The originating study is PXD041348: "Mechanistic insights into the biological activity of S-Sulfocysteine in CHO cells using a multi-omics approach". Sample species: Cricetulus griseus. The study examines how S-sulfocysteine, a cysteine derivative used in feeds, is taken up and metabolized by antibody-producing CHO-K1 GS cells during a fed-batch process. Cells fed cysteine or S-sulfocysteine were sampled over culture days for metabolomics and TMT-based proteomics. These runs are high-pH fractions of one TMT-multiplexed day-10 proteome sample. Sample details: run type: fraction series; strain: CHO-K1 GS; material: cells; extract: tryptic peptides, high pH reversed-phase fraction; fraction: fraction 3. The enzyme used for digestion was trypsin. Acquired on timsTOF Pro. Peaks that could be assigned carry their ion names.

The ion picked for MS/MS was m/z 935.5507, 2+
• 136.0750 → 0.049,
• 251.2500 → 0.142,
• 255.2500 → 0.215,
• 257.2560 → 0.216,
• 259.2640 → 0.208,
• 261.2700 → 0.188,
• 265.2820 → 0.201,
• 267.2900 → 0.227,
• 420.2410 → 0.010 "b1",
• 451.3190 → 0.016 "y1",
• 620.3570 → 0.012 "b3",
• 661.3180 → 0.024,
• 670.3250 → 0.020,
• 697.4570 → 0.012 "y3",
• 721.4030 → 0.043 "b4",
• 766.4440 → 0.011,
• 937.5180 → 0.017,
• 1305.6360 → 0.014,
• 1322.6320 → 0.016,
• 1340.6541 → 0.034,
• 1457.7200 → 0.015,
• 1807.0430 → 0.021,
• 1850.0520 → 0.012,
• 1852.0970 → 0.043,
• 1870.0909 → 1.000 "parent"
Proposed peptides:
#1 (tmtpro)-DTVTPQQVFVK(tmtpro) (0.90)
Chemical formula: C73[13C]14H142N16[15N]4O24
Precursor mass error: +0.6 ppm
Backbone bonds with an ion: 5 of 10